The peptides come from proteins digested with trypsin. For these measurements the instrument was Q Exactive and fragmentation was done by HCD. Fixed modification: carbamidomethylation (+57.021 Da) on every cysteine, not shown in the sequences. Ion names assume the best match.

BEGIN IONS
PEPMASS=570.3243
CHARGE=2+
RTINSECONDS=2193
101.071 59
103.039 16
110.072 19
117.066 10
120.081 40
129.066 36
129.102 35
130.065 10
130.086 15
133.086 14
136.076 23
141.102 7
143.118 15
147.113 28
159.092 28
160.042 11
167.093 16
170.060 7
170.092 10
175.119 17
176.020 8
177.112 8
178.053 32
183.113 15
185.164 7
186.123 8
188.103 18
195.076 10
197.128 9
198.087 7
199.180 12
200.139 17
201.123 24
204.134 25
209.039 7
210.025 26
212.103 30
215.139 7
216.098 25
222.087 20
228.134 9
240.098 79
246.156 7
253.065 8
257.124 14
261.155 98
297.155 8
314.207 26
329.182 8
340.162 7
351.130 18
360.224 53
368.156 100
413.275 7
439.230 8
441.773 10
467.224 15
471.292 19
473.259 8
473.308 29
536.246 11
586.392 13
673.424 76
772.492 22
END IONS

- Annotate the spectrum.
    147.113 y1
  204.134 y2
  261.155 y3
  360.224 y4
  473.308 y5
  586.392 y6
  673.424 y7
  772.492 y8
  240.098 b2
  368.156 b3
  467.224 b4
  129.102 y1-H2O
  130.086 y1-NH3
  186.123 y2-H2O
  441.773 y9-H2O++
  222.087 b2-H2O
  351.130 b3-NH3
  536.246 b5-H2O
  212.103 a2
  340.162 a3
  439.230 a4
  183.113 internal-SL-H2O
  200.139 internal-QV-CO
  201.123 internal-SL
  228.134 internal-QV
  257.124 internal-QQ
  314.207 internal-SLL
  413.275 internal-VSLL
  101.071 Q immonium

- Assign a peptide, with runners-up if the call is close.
  [Gln->pyro-Glu]-QQQVSLLVGGK
Probability: 0.99

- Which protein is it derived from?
  VWFD domain-containing protein (BOX15_Mlig008746g5, A0A267G4B8), residues 1627 to 1637 (shared; other genes: 2).

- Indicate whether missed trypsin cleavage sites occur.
  None present.